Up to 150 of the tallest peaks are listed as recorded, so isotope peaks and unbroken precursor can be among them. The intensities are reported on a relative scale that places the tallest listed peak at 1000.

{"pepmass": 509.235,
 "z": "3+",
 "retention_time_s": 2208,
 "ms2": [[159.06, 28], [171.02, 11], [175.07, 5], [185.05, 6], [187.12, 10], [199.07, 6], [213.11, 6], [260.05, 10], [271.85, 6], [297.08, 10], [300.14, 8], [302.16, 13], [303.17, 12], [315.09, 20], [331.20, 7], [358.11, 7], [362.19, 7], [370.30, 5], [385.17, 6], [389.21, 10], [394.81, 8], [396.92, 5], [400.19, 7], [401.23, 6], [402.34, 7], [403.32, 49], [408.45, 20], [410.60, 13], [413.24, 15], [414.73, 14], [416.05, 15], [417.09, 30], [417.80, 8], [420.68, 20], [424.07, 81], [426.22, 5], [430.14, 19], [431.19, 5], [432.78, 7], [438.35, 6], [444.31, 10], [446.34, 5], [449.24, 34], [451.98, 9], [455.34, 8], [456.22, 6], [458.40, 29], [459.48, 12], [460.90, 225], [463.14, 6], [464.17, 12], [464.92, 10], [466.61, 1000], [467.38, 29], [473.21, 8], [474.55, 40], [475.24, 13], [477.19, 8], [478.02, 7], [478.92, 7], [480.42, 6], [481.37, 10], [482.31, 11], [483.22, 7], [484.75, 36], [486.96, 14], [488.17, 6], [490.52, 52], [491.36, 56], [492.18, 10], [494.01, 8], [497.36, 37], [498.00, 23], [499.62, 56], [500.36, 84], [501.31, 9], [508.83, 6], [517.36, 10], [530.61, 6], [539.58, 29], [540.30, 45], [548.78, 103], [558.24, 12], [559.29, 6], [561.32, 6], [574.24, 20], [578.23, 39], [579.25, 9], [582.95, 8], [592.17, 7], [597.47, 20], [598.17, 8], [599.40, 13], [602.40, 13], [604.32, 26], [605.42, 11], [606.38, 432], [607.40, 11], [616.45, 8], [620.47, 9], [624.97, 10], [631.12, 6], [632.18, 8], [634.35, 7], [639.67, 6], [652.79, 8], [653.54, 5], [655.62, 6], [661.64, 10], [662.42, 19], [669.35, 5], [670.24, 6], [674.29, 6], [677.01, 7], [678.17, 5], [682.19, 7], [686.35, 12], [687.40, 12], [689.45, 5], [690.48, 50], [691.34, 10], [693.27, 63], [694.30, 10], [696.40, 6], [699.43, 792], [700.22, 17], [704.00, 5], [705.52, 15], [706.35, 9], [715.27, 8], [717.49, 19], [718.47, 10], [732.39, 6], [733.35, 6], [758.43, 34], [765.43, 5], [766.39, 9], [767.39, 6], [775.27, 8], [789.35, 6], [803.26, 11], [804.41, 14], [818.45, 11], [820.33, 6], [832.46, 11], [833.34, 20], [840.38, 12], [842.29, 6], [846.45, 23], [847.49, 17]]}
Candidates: {"GAWDQKFDESNTK": 0.99}
Modifications: none
Elemental formula: C66H96N18O24
Theoretical neutral mass: 1524.6845 Da
Matched intensity: 61%
Cleavages seen: 8 of 12
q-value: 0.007
Precursor neutral mass: 1524.683 Da
Stretches of unproven order: G1-A2, S10-K13
Interpreted peaks: 449.24 (y4), 578.23 (y5), 693.27 (y6), 420.68 (y7²⁺), 484.75 (y8²⁺), 548.78 (y9²⁺), 606.38 (y10²⁺), 699.43 (y11²⁺), 466.61 (y11³⁺), 315.09 (b3), 417.09 (b7²⁺), 460.90 (y11-H2O³⁺ or y11-NH3³⁺), 159.06 (W immonium), 579.25 (y5 iso1), 694.30 (y6 iso1)

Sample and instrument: The proteins had been digested by trypsin. Fragmentation: CID; instrument: LTQ Orbitrap Velos. Low-resolution MS/MS; allow 0.5 m/z on fragment masses.